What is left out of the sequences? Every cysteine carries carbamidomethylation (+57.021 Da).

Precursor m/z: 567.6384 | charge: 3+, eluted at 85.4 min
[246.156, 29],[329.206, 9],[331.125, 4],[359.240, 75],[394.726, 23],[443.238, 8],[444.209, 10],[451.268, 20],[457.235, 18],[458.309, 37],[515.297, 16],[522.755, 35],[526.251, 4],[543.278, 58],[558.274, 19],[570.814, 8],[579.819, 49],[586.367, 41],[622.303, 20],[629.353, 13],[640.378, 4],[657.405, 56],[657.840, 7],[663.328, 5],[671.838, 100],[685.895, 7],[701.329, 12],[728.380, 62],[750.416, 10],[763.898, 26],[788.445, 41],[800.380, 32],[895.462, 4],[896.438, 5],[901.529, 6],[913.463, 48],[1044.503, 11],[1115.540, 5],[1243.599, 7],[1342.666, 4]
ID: SNELVEQIMAQVIAR
Reliability: high, 99%
PTMs: none
Calculated mass: 1699.8927 Da
Mass error: +0.4 ppm
Cleavages seen: 12 of 14
Peptide ends: one end was not made by the enzyme
Assignments:
y3: 359.24
b5: 543.28
y6: 657.41
y10^2+: 579.82
b8: 913.46
y5: 586.37
y7: 788.45
y4: 458.31
b7: 800.38
y2: 246.16
y7^2+: 394.73
y8^2+: 451.27
y9^2+: 515.30
y11^2+: 629.35
b9: 1044.50
b4: 444.21
y13^2+: 750.42
y6^2+: 329.21
y10-18^2+: 570.81
y12^2+: 685.90
b11: 1243.60
y8: 901.53
b10: 1115.54
b8-17: 896.44
b5-17: 526.25
b3: 331.13
y6-17: 640.38
b12: 1342.67

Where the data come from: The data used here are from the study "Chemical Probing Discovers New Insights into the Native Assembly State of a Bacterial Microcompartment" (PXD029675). The sample was taken from Salmonella enterica subsp. enterica serovar Typhimurium str. LT2. Microcompartments cross-linked with DSSO (1 h, room temperature), quenched with DTT, S-Trap trypsin digestion; Orbitrap Fusion Lumos with ETD, MS2 or MS2-MS3 acquisition for cross-link identification. Experimental condition: strain: LT2; treatment: DSSO cross-linker. Protease for the digest: trypsin. The instrument was Orbitrap Fusion Lumos, and the fragmentation method was CID.